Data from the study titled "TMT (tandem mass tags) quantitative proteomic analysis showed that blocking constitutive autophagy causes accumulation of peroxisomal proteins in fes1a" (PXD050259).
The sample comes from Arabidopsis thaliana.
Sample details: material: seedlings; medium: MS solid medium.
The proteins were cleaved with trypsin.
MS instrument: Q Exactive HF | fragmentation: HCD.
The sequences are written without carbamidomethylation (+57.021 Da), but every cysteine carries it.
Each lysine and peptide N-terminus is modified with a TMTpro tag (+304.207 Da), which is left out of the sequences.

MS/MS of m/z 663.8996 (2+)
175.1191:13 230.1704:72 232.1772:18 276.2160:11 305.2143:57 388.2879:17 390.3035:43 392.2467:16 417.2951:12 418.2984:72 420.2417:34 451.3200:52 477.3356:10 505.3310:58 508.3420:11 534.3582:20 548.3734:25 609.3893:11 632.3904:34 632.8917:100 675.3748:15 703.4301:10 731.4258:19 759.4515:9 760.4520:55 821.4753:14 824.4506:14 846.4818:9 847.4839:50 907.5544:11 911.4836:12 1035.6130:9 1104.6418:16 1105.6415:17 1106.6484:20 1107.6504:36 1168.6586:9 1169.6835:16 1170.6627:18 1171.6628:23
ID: SLPESGK at M+1 (80%); alternatively something unlisted (20%)
Observed mass: 1325.785 Da (M+1 peak)
Identified fragments: 305.2143: cleaved tag | 392.2467: b1 | 451.3200: y1 | 477.3356: a2 | 505.3310: b2 | 508.3420: y2 | 703.4301: a4 | 731.4258: b4 | 821.4753: y5